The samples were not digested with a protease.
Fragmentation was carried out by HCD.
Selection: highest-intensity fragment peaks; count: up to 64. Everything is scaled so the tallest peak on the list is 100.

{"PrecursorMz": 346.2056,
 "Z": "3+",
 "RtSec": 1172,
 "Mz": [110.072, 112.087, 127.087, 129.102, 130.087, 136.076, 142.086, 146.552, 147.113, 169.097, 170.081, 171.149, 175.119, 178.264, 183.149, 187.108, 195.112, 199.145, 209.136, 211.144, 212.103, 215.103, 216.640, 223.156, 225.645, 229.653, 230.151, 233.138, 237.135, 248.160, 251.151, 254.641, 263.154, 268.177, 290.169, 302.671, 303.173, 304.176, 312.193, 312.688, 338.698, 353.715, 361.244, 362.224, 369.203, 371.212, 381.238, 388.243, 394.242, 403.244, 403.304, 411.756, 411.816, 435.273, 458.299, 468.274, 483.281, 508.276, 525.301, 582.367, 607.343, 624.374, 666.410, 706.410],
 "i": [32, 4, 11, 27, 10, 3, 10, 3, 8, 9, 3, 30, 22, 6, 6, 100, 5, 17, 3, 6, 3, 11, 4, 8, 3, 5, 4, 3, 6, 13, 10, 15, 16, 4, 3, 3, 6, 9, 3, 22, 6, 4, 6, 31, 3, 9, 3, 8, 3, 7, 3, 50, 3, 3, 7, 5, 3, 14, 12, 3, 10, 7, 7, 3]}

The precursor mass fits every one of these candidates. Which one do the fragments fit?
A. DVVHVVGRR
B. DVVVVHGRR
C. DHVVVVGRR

It's B: DVVVVHGRR. Looking at matched b and y ions, we get 5 for A, 9 for B and 2 for C.

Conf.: confident, 99%
Identified fragments:
187.108,a2
411.756,y7²⁺
110.072,H immonium
362.224,y6²⁺
171.149,VV-CO internal
175.119,y1
312.688,y5²⁺
199.145,VV internal
263.154,y4²⁺
254.641,y4-NH3²⁺
508.276,y4-NH3
525.301,y4
215.103,b2
607.343,y5-NH3
371.212,y3-NH3
304.176,y5-NH3²⁺
388.243,y3
624.374,y5
403.244,y7-NH3²⁺
237.135,VH internal
112.087,R-NH3 immonium
435.273,VVVH internal
706.410,y6-NH3